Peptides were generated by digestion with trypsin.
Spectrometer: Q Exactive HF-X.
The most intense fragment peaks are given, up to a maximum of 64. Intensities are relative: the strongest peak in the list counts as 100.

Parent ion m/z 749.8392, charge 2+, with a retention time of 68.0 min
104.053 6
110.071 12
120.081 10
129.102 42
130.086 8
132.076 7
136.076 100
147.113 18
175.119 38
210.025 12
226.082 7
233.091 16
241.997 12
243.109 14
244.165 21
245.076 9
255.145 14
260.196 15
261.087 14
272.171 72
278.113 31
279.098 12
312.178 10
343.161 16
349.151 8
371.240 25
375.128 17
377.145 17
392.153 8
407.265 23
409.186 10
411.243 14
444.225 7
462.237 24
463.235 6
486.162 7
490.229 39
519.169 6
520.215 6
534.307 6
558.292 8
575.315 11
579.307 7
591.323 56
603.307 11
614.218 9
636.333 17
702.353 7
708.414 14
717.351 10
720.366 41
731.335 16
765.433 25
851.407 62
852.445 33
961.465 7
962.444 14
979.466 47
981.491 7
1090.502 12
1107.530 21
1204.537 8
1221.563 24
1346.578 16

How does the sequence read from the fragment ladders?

Converting the precursor at m/z 749.8392 (2+) to neutral mass gives 1497.664 Da.

Reading the y ions from the C-terminus, with water plus a proton (19.018) as the start:
y1 175.119: +156.101 = R
y2 272.171: +97.052 = P
y3 371.240: +99.069 = V
y4 534.307: +163.067 = Y
y5 591.323: +57.016 = G
y6 720.366: +129.043 = E
y7 851.407: +131.041 = M
y8 979.466: +128.059 = Q
y9 1107.530: +128.064 = Q
y10 1221.563: +114.033 = N
Difference between MH+ and the last y ion: 277.11 = perhaps N + Y (order unknown)

b ladder, starting at 1.007 for a proton, read from the N-terminus:
b2 278.113: +277.106 = perhaps N + Y (order unknown)
b3 392.153: +114.040 = N
b4 520.215: +128.062 = Q

Putting the steps together: {277.106}NQQMEGYVPR. This is not a full sequence.

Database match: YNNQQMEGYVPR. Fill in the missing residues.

277.106 = YN (calculated 277.106)
Whole peptide: calculated 1497.667 Da, measured 1497.664.

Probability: 99%
Peak labels: 104.053 imm M, 136.076 imm Y, 175.119 y1, 243.109 internal NQ, 255.145 y2-NH3, 261.087 b2-NH3, 272.171 y2, 278.113 b2, 371.240 y3, 375.128 b3-NH3, 392.153 b3, 520.215 b4, 534.307 y4, 591.323 y5, 702.353 y6-H2O, 720.366 y6, 851.407 y7, 962.444 y8-NH3, 979.466 y8, 1090.502 y9-NH3, 1107.530 y9, 1204.537 y10-NH3, 1221.563 y10